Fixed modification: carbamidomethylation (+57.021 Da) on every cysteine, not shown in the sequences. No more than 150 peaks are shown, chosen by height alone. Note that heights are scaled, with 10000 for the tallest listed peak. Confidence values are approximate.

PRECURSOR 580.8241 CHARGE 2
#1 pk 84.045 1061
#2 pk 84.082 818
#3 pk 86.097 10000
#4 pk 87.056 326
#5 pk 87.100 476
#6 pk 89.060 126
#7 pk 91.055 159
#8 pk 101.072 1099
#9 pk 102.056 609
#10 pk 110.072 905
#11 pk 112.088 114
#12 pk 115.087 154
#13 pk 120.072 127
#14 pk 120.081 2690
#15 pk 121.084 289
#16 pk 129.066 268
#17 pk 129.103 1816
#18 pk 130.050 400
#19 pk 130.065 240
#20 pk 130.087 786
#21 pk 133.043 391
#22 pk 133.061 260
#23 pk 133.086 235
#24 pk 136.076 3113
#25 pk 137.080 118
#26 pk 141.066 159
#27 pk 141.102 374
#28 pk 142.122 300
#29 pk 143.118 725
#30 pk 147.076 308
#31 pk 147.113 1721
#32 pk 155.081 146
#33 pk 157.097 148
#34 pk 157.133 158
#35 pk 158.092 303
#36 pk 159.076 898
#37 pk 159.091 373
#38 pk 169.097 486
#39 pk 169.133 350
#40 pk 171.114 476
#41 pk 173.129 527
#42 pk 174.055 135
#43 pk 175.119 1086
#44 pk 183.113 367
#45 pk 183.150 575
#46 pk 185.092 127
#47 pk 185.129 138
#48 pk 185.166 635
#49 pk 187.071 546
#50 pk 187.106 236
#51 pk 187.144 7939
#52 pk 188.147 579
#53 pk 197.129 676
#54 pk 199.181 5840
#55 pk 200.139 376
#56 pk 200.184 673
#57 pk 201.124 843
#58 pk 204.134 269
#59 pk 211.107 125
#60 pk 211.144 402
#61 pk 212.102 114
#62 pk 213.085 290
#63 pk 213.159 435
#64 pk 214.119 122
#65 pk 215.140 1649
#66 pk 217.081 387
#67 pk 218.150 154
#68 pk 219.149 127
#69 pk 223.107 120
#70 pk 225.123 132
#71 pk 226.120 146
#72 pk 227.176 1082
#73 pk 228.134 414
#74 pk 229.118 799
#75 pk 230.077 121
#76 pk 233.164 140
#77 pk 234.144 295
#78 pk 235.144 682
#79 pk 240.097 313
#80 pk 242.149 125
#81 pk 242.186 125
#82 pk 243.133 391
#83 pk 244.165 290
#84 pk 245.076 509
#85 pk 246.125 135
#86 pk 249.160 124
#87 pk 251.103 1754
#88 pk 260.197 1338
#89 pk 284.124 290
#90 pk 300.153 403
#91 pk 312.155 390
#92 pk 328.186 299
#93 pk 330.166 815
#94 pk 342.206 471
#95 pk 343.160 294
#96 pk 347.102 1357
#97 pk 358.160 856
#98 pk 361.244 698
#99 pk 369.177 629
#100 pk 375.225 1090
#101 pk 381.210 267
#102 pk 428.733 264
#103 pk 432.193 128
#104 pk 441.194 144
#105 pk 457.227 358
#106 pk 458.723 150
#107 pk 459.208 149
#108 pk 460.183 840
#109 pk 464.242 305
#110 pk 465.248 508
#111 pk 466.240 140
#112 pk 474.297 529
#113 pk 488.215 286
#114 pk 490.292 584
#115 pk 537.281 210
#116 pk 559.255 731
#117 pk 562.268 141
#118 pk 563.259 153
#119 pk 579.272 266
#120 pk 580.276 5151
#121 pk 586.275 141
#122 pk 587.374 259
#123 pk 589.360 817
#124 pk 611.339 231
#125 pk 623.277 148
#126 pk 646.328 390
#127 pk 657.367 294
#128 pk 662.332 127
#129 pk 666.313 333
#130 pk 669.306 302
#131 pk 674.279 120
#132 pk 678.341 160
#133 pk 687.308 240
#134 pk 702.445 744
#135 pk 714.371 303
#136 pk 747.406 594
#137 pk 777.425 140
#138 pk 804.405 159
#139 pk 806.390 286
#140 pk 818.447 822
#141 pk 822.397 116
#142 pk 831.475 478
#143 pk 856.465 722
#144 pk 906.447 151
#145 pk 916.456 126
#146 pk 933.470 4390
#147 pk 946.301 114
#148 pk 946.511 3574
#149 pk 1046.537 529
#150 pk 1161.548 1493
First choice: TLDEIVETLK (confidence 99%)
Calculated monoisotopic mass: 1159.6336 Da; Mass error: +0.0 ppm; Protein: Peroxin/Ferlin domain-containing protein (SMACR_12096, A0A8S9A2A7); Position in protein: 243-252; Species: Sordaria macrospora
Fragment annotation: y(1) (147.11) | y(2) (260.20) | y(3) (361.24) | y(4) (490.29) | y(5) (589.36) | y(6) (702.45) | y(7) (831.48) | y(8) (946.51) | b(2) (215.14) | b(3) (330.17) | b(4) (459.21) | y(1)-H2O (129.10) | y(1)-NH3 (130.09) | y(2)-H2O (242.19) | y(8)-NH3^2+ (465.25) | b(2)-H2O (197.13) | b(3)-H2O (312.16) | b(4)-H2O (441.19) | a(2) (187.14) | int. LDE (358.16) | int. DEIV (457.23) | imm. E-H2O (84.05) | imm. K-NH3 (84.08) | imm. L/I (86.10) | imm. E (102.06) | imm. L/I isotope (87.10) | a(2) isotope (188.15)

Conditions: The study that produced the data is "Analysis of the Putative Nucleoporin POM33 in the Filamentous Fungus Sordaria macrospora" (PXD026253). Sample source (organism): Sordaria macrospora. The sample: material: mycelium; medium: biomalt maize medium (BMM), liquid; time: 3 days growth; extract: anti-TagRFP-T pulldown, in-gel tryptic digest. Proteins were subjected to digestion with trypsin. Spectra from Q Exactive HF. Fragments with a clear isotope pattern were recalculated as singly charged ions.